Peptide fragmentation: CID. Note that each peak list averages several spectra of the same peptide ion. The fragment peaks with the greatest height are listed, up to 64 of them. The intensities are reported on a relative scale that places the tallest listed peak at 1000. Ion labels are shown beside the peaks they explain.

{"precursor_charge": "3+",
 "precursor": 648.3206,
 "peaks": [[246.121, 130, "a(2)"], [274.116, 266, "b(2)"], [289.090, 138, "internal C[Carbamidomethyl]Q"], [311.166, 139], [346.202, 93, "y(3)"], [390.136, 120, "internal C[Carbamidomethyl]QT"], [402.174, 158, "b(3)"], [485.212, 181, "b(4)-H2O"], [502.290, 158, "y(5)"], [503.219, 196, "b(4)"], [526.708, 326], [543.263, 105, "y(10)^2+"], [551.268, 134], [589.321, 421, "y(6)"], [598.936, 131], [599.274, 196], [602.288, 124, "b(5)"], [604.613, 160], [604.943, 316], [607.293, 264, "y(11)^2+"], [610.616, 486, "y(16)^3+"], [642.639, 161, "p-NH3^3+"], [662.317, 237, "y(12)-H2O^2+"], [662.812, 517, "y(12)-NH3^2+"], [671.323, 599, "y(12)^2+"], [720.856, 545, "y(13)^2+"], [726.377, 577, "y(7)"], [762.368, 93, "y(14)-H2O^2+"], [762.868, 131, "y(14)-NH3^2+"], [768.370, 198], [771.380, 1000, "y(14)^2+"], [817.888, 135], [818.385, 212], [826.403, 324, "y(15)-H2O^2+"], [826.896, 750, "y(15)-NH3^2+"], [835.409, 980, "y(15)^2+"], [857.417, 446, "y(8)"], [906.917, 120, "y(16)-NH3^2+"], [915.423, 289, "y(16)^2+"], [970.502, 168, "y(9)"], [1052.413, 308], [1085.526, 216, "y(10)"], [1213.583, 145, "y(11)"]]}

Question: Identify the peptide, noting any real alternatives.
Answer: LC[Carbamidomethyl]QTVQQDIMHSGVQAK [99%]